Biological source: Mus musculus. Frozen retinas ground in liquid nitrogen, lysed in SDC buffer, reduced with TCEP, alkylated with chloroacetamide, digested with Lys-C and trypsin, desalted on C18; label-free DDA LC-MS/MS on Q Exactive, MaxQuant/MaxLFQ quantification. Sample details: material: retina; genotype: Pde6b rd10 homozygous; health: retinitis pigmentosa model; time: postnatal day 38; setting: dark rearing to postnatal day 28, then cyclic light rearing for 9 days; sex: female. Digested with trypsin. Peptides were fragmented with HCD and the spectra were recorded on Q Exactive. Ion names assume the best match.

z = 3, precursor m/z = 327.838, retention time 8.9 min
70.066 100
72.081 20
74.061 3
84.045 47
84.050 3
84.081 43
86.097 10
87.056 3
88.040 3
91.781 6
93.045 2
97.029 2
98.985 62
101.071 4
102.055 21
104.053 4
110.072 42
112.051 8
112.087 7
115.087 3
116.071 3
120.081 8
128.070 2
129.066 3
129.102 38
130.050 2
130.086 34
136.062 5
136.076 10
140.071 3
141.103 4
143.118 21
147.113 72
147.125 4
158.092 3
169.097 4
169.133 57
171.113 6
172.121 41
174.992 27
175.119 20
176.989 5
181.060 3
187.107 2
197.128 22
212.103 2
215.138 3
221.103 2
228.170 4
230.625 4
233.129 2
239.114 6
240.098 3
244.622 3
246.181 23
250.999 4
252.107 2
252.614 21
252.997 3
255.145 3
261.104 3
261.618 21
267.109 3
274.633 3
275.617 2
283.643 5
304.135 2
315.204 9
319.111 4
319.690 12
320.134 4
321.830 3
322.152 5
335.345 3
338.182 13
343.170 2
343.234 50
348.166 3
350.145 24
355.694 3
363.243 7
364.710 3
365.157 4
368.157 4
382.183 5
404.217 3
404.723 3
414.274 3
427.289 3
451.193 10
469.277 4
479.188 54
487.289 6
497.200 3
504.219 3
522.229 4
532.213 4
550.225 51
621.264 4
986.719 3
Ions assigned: 147.113 is y1+ | 74.061 is y1++ | 246.181 is y2+ | 343.234 is y3+ | 172.121 is y3++ | 414.274 is y4+ | 368.157 is b3+ | 497.200 is b4+ | 129.102 is y1-H2O+ | 130.086 is y1-NH3+ | 228.170 is y2-H2O+ | 350.145 is b3-H2O+ | 479.188 is b4-H2O+ | 240.098 is b4-H2O++ | 550.225 is b5-H2O+ | 275.617 is b5-H2O++ | 621.264 is b6-H2O+ | 102.055 is a1+ | 141.103 is internal AP-CO | 169.097 is internal AP | 169.133 is internal PV-CO | 197.128 is internal PV | 221.103 is internal TH-H2O | 239.114 is internal TH | 267.109 is internal HE | 70.066 is immonium P | 72.081 is immonium V | 84.045 is immonium E-H2O | 84.081 is immonium K-NH3 | 110.072 is immonium H
Best hit: ETHEAAPVK
Chance of being right: 99%
Not ruled out: none close
Calculated monoisotopic mass: 980.4927 Da
Backbone bonds with an ion: 6 of 8
Protein: Hexokinase-2 (Hk2, O08528)
Residues: 502-510
Species: Mus musculus
Residues whose order the peaks leave open: E1-H3